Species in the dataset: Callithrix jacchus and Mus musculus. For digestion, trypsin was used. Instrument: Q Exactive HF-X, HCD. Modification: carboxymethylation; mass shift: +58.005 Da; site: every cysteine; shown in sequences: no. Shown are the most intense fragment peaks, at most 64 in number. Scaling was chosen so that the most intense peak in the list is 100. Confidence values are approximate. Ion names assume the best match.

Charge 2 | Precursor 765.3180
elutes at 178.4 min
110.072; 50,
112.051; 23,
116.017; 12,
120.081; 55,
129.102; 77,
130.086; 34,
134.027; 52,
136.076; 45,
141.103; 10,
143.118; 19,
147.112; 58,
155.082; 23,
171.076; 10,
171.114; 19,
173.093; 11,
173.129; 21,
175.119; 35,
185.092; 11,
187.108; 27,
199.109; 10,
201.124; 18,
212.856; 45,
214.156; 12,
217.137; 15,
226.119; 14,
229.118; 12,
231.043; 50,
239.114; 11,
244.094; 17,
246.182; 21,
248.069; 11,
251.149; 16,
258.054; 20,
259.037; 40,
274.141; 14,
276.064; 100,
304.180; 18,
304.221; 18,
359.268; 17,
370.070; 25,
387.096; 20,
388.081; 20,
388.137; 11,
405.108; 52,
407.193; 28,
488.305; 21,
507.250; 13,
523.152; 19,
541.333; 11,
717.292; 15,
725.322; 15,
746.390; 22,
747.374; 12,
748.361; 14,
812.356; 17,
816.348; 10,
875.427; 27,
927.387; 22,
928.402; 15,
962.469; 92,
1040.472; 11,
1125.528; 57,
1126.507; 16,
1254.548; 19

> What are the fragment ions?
[(147.112, "y1 +K"), (246.182, "y2 +V"), (359.268, "y3 +L"), (488.305, "y4 +E"), (746.390, "y6 +EE"), (875.427, "y7 +E"), (962.469, "y8 +S"), (1125.528, "y9 +Y"), (276.064, "b2 +CN"), (405.108, "b3 +E"), (129.102, "y1-H2O"), (130.086, "y1-NH3"), (258.054, "b2-H2O"), (259.037, "b2-NH3"), (387.096, "b3-H2O"), (388.081, "b3-NH3"), (134.027, "a1"), (248.069, "a2"), (244.094, "int NE"), (388.137, "int EEE"), (136.076, "imm Y")]

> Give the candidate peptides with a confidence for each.
CNEYSEEEELVK, confident

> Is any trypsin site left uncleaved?
No missed sites.

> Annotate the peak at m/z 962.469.
m/z 962.469, ion y8, the last 8 residues (SEEEELVK), charge 1+.

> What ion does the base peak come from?
Peak m/z 276.064 -> b2: the first 2 residues (CN), charge 1+.